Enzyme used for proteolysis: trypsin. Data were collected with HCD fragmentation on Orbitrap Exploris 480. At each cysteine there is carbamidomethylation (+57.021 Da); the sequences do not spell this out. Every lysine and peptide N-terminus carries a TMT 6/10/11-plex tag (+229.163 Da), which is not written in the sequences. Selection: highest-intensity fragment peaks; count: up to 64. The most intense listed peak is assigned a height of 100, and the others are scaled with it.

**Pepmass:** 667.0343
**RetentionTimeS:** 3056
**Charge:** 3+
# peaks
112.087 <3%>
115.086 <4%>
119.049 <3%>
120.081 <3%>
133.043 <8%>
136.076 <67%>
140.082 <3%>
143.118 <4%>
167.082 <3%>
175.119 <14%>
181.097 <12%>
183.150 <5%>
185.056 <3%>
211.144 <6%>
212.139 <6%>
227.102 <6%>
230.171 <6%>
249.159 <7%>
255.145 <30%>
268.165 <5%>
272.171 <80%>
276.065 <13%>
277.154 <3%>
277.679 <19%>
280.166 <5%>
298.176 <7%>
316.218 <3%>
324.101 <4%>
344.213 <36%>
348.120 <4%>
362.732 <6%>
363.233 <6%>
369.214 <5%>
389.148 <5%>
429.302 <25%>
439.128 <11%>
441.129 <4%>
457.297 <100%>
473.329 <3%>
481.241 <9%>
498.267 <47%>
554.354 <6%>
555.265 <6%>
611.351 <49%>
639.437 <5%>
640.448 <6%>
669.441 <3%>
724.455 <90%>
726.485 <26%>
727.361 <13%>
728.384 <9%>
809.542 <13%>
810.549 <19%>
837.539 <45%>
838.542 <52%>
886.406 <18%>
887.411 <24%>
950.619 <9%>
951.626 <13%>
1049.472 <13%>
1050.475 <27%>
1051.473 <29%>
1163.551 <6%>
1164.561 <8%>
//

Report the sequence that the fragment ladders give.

Precursor m/z 667.0343, charge 3+, neutral mass 1998.081 Da.

y ions read from the C-terminal end; the starting point is water plus a proton (19.018):
y1 175.119: +156.101 = R
y2 272.171: +97.052 = P
y4 498.267: +226.096 = perhaps E + P (order unknown)
y5 611.351: +113.084 = L/I
y7 886.406: +275.055 = perhaps C(+57.02) + D (order unknown)
y8 1049.472: +163.066 = Y
Gap from the last y ion to MH+: 949.62 = a gap, left open

b series, N-terminal end first, starting from the mass of a proton (1.007):
b1 344.213: +343.206 = N with the terminal +229.16
b2 457.297: +113.084 = L/I
b3 554.354: +97.057 = P
b5 724.455: +170.101 = perhaps A + V, or G + L/I (order unknown)
b6 837.539: +113.084 = L/I
b7 950.619: +113.080 = L/I

These singly charged ions give only part of the sequence: NLP<gap 170.101>LLY<gap 275.055>L<gap 226.096>PR. Each L may be isoleucine.

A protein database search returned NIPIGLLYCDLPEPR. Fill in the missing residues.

170.101 Da is IG, whose residues add up to 170.106.
275.055 Da is C(+57.02)D, whose residues add up to 275.058.
226.096 Da is PE, whose residues add up to 226.095.
Whole peptide: calculated 1998.081 Da, measured 1998.081.

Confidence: almost certain, 99%
Peak assignments:
mz,ion
112.087,R-NH3 immonium
133.043,C(cam) immonium
136.076,Y immonium
175.119,y1
183.150,internal IP-CO
211.144,internal IP
227.102,internal PE
230.171,intact tag
249.159,internal LY-CO
255.145,y2-NH3
268.165,internal PIG
272.171,y2
276.065,internal CD
277.154,internal LY
316.218,a1
324.101,internal YC
344.213,b1
389.148,internal CDL
429.302,a2
439.128,internal YCD
457.297,b2
481.241,y4-NH3
498.267,y4
554.354,b3
611.351,y5
724.455,b5
809.542,a6
837.539,b6
886.406,y7
950.619,b7
1049.472,y8